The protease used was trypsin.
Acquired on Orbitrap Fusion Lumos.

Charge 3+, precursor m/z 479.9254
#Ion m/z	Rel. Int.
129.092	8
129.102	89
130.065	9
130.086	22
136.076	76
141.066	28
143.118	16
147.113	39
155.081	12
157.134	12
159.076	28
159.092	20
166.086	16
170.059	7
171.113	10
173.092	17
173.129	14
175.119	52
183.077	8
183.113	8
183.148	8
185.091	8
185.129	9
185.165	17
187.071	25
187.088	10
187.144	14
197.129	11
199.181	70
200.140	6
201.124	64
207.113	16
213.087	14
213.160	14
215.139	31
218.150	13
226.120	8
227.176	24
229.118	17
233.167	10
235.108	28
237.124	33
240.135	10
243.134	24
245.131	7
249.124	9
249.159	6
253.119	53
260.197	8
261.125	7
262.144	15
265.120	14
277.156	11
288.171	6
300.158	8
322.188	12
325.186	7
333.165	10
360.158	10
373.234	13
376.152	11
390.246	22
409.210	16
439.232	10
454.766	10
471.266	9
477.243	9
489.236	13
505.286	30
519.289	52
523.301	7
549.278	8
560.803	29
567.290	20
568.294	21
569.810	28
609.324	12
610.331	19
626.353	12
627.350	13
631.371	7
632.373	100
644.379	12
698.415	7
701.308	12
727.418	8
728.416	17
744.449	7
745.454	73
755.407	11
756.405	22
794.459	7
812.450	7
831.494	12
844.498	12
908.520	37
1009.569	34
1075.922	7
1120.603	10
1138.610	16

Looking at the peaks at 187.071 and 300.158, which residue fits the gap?
gap=113.087; residue=leucine or isoleucine (L/I); residue mass=113.084

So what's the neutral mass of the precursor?
The neutral mass is 1436.754 Da, from (m/z − 1.00728) × 3.

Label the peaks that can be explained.
y(5) at 632.373, Imm-Y at 136.076, y(6) at 745.454, y(4) at 519.289, y(1) at 175.119, y(7) at 908.520, y(8) at 1009.569, y(8) 2+ at 505.286, y(9)-H2O 2+ at 560.803, a(2) at 159.076, y(9) 2+ at 569.810, b(2) at 187.071, y(3) at 390.246, y(9) at 1138.610, y(6) 2+ at 373.234, y(10) 2+ at 626.353, y(7) 2+ at 454.766, y(9)-H2O at 1120.603, b(3) at 300.158

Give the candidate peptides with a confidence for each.
ADIETYLLEKSR
Estimated probability: 99%

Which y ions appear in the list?
y1, y3, y4, y5, y6, y7, y8, y9 and y10.

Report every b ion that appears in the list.
b2 and b3.